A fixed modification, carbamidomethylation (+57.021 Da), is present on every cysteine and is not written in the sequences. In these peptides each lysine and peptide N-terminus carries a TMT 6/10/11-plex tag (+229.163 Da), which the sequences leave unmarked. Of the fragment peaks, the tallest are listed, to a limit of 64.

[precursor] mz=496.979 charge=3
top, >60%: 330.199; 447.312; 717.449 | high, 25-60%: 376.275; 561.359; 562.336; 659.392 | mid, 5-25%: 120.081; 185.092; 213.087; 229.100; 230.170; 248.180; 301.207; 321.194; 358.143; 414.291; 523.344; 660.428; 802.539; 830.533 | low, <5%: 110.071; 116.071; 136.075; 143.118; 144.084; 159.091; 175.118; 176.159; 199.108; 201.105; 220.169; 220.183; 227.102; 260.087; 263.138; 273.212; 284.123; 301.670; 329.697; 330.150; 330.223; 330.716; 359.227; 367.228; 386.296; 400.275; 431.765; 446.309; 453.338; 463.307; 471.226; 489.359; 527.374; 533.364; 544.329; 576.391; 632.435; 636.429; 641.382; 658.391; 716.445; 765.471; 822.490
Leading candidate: ALFVGLPDAK
Confidence: 99%
Mods: only the fixed ones
Elemental formula: C65[13C]8H119N13[15N]2O17
Monoisotopic mass: 1487.9117 Da
Intensity explained: 81%
Backbone bonds with an ion: 9 of 9
Residues the ladder does not order: none
Identified fragments: b5 (717.449); y4(2+) (330.199); y2 (447.312); y4 (659.392); y3 (562.336); b3 (561.359); y1 (376.275); int PD (213.087); b2 (414.291); whole tag (230.170); b6 (830.533); int PD-CO (185.092); immonium F (120.081); b1 (301.207); a6 (802.539); b4 (660.428); y4-H2O(2+) (321.194); a3 (533.364); y3-H2O (544.329); int PDA (284.123); a2 (386.296); a4 (632.435); a1 (273.212); y4-H2O (641.382)

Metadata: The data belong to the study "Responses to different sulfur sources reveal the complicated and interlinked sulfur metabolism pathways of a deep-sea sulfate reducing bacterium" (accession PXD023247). The sample was sourced from Oceanidesulfovibrio marinus. Experimental condition: run type: fraction series; strain: CS1; material: cells. The sample was digested using trypsin. The fragmentation method was HCD, and the measurements were made on Q Exactive Plus.